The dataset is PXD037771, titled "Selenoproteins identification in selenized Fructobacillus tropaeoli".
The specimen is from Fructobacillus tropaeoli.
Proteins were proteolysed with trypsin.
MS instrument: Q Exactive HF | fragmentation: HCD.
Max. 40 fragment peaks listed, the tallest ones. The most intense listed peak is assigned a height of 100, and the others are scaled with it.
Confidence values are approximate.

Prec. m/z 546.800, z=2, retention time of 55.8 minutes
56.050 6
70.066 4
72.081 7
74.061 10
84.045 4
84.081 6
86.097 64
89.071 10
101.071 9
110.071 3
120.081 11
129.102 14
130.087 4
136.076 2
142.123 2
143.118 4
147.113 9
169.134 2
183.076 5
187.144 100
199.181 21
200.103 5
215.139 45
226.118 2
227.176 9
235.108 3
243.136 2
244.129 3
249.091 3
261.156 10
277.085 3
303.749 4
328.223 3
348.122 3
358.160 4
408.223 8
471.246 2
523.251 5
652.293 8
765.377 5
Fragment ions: {"y1 +K": 147.11, "y2 +N": 261.16, "y3 +F": 408.22, "y4 +D": 523.25, "y5 +E": 652.29, "y6 +I": 765.38, "b2 +TL": 215.14, "b3 +I": 328.22, "y1-H2O": 129.10, "y1-NH3": 130.09, "y2-NH3": 244.13, "a1": 74.06, "a2": 187.14, "internal-LI-CO": 199.18, "internal-LI": 227.18, "internal-IE": 243.14, "internal-IED": 358.16, "internal-IIED": 471.25, "imm(E-H2O)": 84.05, "imm(K-NH3)": 84.08, "imm(L/I)": 86.10, "imm(F)": 120.08}
Assignment: TLIIEDFNK
P(correct): 0.99
PTMs: none | Molecular formula: C50H81N11O16 | Calculated monoisotopic mass: 1091.5863 Da | Backbone bonds with an ion: 7 of 8 | Protein match: Glutamyl-tRNA(Gln) amidotransferase subunit A (gatA, A0ABM9MRG3) | Location: 382-390 | Protein's organism: Fructobacillus tropaeoli